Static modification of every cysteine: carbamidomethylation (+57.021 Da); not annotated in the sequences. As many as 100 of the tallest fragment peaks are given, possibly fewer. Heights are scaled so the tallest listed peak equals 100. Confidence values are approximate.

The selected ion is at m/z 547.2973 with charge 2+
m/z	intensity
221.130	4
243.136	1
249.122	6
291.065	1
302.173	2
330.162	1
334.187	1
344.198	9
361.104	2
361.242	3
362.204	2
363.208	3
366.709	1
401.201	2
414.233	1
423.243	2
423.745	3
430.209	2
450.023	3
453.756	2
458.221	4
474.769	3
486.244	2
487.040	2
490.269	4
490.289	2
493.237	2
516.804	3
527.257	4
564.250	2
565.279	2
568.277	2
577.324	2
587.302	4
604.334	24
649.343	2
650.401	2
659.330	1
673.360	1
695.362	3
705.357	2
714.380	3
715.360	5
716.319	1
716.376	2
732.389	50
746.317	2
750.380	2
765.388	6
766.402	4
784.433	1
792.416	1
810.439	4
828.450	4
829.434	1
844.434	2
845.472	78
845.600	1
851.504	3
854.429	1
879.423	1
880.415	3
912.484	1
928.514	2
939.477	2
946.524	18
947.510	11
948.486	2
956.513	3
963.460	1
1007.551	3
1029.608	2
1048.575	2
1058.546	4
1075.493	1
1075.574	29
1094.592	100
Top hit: FTLQNEK(+86.04)K, 0.85
Chemical formula: C49H80N12O16
Precursor error: -1.3 ppm
Matched intensity: 46%
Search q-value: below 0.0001
From protein: Phospholipid scramblase 1 (Plscr1, Q9JJ00)
Residues: 226-233
Precursor neutral mass: 1092.580 Da
Assigned peaks: 221.130 a2 | 249.122 b2 | 344.198 b3-H2O | 361.242 y2 | 362.204 b3 | 414.233 y6-H2O^2 | 423.243 y6^2 | 490.269 b4 | 490.289 y3 | 587.302 y4-NH3 | 604.334 y4 | 714.380 y5-H2O | 715.360 y5-NH3 | 716.319 b6-NH3 | 732.389 y5 | 828.450 y6-NH3 | 845.472 y6 | 928.514 y7-H2O | 946.524 y7

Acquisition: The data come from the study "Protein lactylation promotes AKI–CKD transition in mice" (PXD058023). Organism(s): Mus musculus. Recorded for this sample: material: kidney. Digest: trypsin. Instrument: timsTOF Pro. Processing: isotope clusters collapsed and converted to charge 1; other peaks left as measured.